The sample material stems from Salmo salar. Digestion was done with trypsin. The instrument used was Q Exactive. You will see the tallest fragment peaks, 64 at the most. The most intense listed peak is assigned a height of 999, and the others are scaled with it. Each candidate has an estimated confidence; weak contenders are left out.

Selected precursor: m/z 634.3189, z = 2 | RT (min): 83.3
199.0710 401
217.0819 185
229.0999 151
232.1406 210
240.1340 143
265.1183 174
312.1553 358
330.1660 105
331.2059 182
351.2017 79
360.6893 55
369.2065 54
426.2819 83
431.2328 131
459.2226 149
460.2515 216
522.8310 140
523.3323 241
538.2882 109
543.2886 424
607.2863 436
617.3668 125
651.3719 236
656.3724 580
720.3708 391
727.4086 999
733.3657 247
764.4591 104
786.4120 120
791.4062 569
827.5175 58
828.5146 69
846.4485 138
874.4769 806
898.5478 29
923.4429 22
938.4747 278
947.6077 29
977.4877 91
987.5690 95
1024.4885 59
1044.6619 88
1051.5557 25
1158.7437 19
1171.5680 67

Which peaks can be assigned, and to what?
{"232.14": "y2", "331.21": "y3", "460.25": "y4", "607.29": "y5", "720.37": "y6", "360.69": "y6++", "791.41": "y7", "938.47": "y8", "1051.56": "y9", "217.08": "b2", "330.17": "b3", "543.29": "y5-CH4SO", "656.37": "y6-CH4SO", "727.41": "y7-CH4SO", "874.48": "y8-CH4SO", "199.07": "b2-H2O", "312.16": "b3-H2O", "459.22": "b4-H2O"}

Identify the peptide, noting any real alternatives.
ESLFAIM[Oxidation]EVGR
Estimated probability: 0.99

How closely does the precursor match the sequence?
Compared with the calculated m/z (634.3212), the error amounts to -3.6 ppm.

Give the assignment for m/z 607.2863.
m/z 607.2863 is identified as y5, representing the last 5 residues (MEVGR), charge 1+.

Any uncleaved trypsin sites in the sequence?
None present.